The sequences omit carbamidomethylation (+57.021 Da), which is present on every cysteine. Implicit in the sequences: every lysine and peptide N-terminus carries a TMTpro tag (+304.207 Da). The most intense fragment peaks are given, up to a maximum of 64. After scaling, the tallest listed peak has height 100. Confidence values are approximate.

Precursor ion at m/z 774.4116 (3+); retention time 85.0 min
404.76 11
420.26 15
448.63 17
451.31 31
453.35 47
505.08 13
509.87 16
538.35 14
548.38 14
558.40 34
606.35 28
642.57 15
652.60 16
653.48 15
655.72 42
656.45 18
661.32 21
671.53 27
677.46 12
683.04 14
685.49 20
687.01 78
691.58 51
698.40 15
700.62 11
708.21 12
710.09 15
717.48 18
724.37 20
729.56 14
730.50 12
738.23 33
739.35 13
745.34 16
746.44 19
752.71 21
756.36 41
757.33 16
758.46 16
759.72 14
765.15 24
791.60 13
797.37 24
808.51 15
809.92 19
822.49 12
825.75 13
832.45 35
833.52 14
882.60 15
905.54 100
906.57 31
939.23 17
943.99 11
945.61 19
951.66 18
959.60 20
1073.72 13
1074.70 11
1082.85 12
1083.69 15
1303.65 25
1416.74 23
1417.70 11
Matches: {"DWPELQDDIPHILAQAR": "99%"}
Mods: only the fixed ones; Elemental formula: C98[13C]7H162N26[15N]2O31; Calculated monoisotopic mass: 2320.2136 Da; Matched intensity: 41%; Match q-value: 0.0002; Protein: NACHT, LRR and PYD domains-containing protein 2 (NLRP2, Q9NX02); Location: 265-281; Precursor neutral mass: 2320.213 Da; Residues whose order the peaks leave open: Q6-D8, A14-R17
Annotated peaks:
404.76 11 y7^2
420.26 15 b1
448.63 17 ?
451.31 31 ?
453.35 47 y8^2
505.08 13 ?
509.87 16 y9^2
538.35 14 ?
548.38 14 ?
558.40 34 y5
606.35 28 b2
642.57 15 ?
652.60 16 b8^2
653.48 15 ?
655.72 42 ?
656.45 18 ?
661.32 21 ?
671.53 27 y6
677.46 12 ?
683.04 14 ?
685.49 20 b3-H2O
687.01 78 ?
691.58 51 ?
698.40 15 ?
700.62 11 ?
708.21 12 ?
710.09 15 ?
717.48 18 ?
724.37 20 ?
729.56 14 ?
730.50 12 ?
738.23 33 ?
739.35 13 ?
745.34 16 y13^2
746.44 19 ?
752.71 21 ?
756.36 41 ?
757.33 16 ?
758.46 16 ?
759.72 14 ?
765.15 24 ?
791.60 13 ?
797.37 24 ?
808.51 15 y7
809.92 19 y14^2
822.49 12 ?
825.75 13 ?
832.45 35 b4
833.52 14 b4 isotope
882.60 15 b12^2
905.54 100 y8
906.57 31 y8 isotope
939.23 17 b13^2
943.99 11 ?
945.61 19 b5
951.66 18 y16^2
959.60 20 ?
1073.72 13 ?
1074.70 11 ?
1082.85 12 ?
1083.69 15 ?
1303.65 25 b8
1416.74 23 b9
1417.70 11 b9 isotope

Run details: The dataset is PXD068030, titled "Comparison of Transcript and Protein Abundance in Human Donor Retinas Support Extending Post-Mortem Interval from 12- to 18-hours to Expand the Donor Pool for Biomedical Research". Species: Homo sapiens. Recorded for this sample: material: retina (macular punch inferior to fovea); mixed in multiplex: post-mortem interval 12 h and 18 h, 7 donors; fraction: high pH fraction 24% acetonitrile. Digestion of the proteins employed trypsin. Fragmentation by CID; spectra measured on Orbitrap Eclipse. Fragment m/z values are accurate only to about 0.5.